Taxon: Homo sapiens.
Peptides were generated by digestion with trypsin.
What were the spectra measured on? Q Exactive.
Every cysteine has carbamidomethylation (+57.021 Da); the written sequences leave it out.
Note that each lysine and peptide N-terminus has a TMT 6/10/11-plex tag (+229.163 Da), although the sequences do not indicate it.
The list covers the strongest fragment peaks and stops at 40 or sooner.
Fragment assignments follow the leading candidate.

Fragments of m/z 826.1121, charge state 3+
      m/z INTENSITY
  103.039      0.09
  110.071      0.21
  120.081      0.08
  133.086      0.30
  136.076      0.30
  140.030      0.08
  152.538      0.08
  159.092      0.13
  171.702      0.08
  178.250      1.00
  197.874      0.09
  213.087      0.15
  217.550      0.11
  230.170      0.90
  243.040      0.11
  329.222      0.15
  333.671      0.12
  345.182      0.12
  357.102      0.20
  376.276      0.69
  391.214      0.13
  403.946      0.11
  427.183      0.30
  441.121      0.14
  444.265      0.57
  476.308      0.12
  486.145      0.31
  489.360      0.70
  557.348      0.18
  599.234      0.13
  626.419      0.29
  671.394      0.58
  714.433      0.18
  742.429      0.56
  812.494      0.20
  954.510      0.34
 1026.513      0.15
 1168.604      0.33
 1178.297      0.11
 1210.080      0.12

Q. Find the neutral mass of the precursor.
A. By the relation M = (m/z − 1.00728) × 3, M is 2475.314 Da.

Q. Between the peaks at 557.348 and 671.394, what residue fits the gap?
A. With a residue mass of 114.043, asparagine (N) matches the gap of 114.046.

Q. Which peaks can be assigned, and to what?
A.
cleaved tag	230.170
y2	489.360
y1	376.276
b4	671.394
b2	444.265
b5	742.429
b7	954.510
b9	1168.604
int. PDVD	427.183
y3	626.419
imm(H)	110.071
y4	812.494
b3	557.348
a5	714.433
int. PD	213.087
imm(W)	159.092

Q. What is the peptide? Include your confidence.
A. VDINAPDVDVQGPDWHLK 99%

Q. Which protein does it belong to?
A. Neuroblast differentiation-associated protein AHNAK (AHNAK, Q09666), residues 3132 to 3149.

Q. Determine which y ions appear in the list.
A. y1, y2, y3 and y4.

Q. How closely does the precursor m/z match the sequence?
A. With a calculated m/z of 826.1127, the error comes to -0.8 ppm.